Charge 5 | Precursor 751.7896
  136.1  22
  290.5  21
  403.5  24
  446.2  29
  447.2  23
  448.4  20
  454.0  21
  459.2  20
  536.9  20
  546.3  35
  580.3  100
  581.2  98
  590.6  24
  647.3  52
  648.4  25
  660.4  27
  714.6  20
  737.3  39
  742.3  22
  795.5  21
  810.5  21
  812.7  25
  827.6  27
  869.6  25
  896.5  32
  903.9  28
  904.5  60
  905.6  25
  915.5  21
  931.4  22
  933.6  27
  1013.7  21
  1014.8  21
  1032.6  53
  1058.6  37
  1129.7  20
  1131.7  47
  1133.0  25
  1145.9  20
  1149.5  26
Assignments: 904.5 (y9) | 1032.6 (y10) | 647.3 (y6) | 1131.7 (y11) | 737.3 (b7) | 1058.6 (b10) | 546.3 (y5) | 648.4 (y6 isotope) | 905.6 (y9 isotope) | 136.1 (Imm-Y) | 459.2 (y4) | 1129.7 (b11)
Proposed peptides:
1. KPVILADGTYATQSAASETTFSSPTVVQGSLTSGNLR: strong, 90%
Monoisotopic mass: 3753.9061 Da
Intensity explained: 35%
Measured neutral mass: 3753.912 Da

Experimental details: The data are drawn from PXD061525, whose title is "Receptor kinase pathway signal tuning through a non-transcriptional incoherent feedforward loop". Taxonomy: Arabidopsis thaliana. The study asks how CLE45 peptide signalling through the receptor kinase BAM3 regulates its downstream effector MAKR5 in Arabidopsis vascular development. MAKR5-GFP was immunoprecipitated from wild-type or bam3-2 backgrounds after mock or CLE45 treatment in three experiments (roots, seedlings, VISUAL-assay cotyledons). Interactors and MAKR5 phosphorylation were analysed by LC-MS/MS. Sample details: treatment: CLE45 peptide; material: roots; dose: 20 nM; time: 3 h treatment; extract: anti-GFP immunoprecipitate, gel lane 15-250 kDa. Proteins were cut into peptides with trypsin. Data were collected on Orbitrap Fusion. Fragment m/z values are accurate only to about 0.5.